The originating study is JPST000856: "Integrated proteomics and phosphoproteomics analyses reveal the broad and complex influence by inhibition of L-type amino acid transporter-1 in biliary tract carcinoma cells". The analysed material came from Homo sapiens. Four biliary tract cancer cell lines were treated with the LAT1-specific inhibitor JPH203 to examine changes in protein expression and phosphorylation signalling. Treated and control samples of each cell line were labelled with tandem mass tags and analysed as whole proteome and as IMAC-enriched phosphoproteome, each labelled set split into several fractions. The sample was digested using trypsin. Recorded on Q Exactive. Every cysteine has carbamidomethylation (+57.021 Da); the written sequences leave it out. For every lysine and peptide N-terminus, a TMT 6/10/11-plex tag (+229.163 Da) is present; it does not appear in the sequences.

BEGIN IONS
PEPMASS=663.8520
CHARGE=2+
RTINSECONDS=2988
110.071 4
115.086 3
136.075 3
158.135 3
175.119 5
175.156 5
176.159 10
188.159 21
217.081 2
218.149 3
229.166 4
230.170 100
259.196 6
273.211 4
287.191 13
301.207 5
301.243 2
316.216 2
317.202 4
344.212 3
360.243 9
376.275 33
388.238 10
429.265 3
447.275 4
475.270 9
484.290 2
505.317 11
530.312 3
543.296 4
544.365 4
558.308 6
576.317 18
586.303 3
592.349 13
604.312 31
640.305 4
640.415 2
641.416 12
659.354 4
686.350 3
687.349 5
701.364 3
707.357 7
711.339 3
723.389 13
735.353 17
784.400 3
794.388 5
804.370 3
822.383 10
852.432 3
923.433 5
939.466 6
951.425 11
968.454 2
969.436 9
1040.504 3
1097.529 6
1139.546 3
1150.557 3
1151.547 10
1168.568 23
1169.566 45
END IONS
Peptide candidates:
  GTSEMSEK: 0.99
Modified residues: only the fixed ones
Elemental formula: C49[13C]8H97N11[15N]2O20S
Mass error: -0.6 ppm
Share of listed intensity explained: 58%
Bond coverage: 7 of 7
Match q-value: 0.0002
Observed mass: 1325.689 Da
Identified fragments: 376.275: y1; 505.317: y2; 592.349: y3; 723.389: y4; 852.432: y5; 939.466: y6; 1040.504: y7; 287.191: b1; 388.238: b2; 475.270: b3; 604.312: b4; 735.353: b5; 822.383: b6; 951.425: b7; 586.303: b4-H2O; 804.370: b6-H2O; 259.196: a1; 360.243: a2; 447.275: a3; 576.317: a4; 707.357: a5; 794.388: a6; 923.433: a7; 230.170: intact tag
Looks chimeric with: AQEEPPAK (2+, m/z 664.38): 429.265: b2; 544.365: y3; 558.308: b3; 641.416: y4; 687.349: b4; 784.400: b5